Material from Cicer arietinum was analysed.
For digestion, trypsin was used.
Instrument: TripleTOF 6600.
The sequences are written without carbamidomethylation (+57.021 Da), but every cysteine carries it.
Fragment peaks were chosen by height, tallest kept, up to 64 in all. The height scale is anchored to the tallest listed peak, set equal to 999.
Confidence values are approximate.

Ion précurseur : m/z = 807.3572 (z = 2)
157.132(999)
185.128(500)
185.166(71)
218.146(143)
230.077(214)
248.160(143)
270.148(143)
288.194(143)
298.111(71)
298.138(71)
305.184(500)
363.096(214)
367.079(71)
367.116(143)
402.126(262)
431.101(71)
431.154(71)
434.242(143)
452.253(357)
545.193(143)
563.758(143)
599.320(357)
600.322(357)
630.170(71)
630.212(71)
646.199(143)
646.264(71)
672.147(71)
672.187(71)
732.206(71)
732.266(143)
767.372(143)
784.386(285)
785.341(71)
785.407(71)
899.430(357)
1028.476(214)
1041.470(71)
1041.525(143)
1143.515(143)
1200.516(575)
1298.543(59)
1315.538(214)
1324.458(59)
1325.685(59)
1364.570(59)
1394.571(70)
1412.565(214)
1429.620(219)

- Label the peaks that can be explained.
  248.16 [y2 +TK] | 305.18 [y3 +G] | 452.25 [y4 +F] | 599.32 [y5 +F] | 784.39 [y7 +NA] | 899.43 [y8 +D] | 1028.48 [y9 +E] | 1143.52 [y10 +D] | 1200.52 [y11 +G] | 1315.54 [y12 +D] | 185.13 [b2 +AL] | 434.24 [y4-H2O] | 767.37 [y7-NH3] | 1412.57 [y13-NH3] | 157.13 [a2] | 230.08 [ND internal] | 402.13 [NDGD internal]

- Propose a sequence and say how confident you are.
  ALNDGDEDNAFFGTK, almost certain